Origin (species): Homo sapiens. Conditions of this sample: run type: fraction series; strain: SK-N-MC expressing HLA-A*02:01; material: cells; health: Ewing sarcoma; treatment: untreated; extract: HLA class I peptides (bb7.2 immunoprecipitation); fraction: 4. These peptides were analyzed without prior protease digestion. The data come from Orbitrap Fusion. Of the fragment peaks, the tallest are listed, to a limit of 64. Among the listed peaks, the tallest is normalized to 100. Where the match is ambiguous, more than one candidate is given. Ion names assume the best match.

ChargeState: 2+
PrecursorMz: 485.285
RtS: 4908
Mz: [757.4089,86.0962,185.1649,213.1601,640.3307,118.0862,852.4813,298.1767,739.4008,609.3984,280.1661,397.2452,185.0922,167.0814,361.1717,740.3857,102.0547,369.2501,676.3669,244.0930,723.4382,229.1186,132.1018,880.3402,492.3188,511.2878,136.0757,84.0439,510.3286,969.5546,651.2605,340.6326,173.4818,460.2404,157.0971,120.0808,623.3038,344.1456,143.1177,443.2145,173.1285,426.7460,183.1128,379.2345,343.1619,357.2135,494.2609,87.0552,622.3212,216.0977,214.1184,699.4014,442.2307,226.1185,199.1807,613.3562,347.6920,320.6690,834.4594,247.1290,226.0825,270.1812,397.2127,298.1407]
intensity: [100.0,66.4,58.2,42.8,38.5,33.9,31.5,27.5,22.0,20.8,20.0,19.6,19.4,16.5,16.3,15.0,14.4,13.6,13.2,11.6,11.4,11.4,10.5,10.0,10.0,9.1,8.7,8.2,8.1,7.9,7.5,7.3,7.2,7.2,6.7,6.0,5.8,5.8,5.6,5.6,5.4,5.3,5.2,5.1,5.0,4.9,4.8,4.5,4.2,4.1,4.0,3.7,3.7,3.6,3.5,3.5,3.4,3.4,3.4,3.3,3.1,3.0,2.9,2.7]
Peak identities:
| m/z | ion |
|---|---|
| 118.0862 | y1 +V |
| 247.1290 | y2 +E |
| 361.1717 | y3 +N |
| 460.2404 | y4 +V |
| 757.4089 | y7 +PSI |
| 213.1601 | b2 +VL |
| 397.2452 | b4 +PS |
| 510.3286 | b5 +I |
| 609.3984 | b6 +V |
| 723.4382 | b7 +N |
| 852.4813 | b8 +E |
| 229.1186 | y2-H2O |
| 343.1619 | y3-H2O |
| 344.1456 | y3-NH3 |
| 442.2307 | y4-H2O |
| 443.2145 | y4-NH3 |
| 739.4008 | y7-H2O |
| 740.3857 | y7-NH3 |
| 379.2345 | b4-H2O |
| 492.3188 | b5-H2O |
| 185.1649 | a2 |
| 369.2501 | a4 |
| 157.0971 | internal PS-CO |
| 167.0814 | internal PS-H2O |
| 185.0922 | internal PS |
| 214.1184 | internal VN |
| 216.0977 | internal NE-CO |
| 226.0825 | internal NE-H2O |
| 244.0930 | internal NE |
| 280.1661 | internal LPS-H2O |
| 298.1767 | internal LPS |
| 511.2878 | internal PSIVN |
| 640.3307 | internal PSIVNE |
| 84.0439 | imm(E-H2O) |
| 86.0962 | imm(L/I) |
| 87.0552 | imm(N) |
| 102.0547 | imm(E) |
Interpretation: VLPSIVNEV
Assignment confidence: 99%
Close rivals: -
Mods: none
Molecular formula: C44H76N10O14
Theoretical neutral mass: 968.5542 Da
Matched intensity: 82%
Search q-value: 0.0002
Species: Homo sapiens
Precursor neutral mass: 968.555 Da
Order not shown by the fragments: V1-L2, P3-S4